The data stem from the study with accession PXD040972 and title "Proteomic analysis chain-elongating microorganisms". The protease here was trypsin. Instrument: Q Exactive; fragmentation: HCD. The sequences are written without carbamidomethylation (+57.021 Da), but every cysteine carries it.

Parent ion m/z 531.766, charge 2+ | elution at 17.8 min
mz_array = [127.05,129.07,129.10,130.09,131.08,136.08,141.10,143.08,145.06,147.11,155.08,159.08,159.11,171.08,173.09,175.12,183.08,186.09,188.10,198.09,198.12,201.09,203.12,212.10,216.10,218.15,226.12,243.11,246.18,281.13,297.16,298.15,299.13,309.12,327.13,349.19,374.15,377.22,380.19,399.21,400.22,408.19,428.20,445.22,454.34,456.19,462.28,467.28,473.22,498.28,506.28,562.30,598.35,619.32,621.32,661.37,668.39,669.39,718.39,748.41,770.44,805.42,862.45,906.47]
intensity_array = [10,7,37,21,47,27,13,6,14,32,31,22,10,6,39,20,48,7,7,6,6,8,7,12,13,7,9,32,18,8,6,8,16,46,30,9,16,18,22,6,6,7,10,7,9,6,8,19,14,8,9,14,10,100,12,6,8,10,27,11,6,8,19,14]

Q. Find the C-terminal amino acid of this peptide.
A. That is lysine (K).

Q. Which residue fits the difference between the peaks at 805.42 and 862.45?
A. The step is 57.03; glycine (G) has residue mass 57.02 and matches it.

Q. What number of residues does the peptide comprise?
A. Residue count: 11.

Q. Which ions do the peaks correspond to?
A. y1 +K at 147.11; y2 +V at 246.18; y3 +M at 377.22; y5 +GQ at 562.30; y6 +G at 619.32; y7 +V at 718.39; y8 +S at 805.42; y9 +G at 862.45; b2 +EA at 201.09; y1-H2O at 129.10; y1-NH3 at 130.09; b2-H2O at 183.08; b4-H2O at 327.13; a2 at 173.09; internal-AGS-H2O at 198.09; internal-AGS at 216.10; internal-GGQ at 243.11; internal-GGQM at 374.15

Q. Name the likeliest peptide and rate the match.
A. EAGSVGGQMVK
Assignment confidence: very strong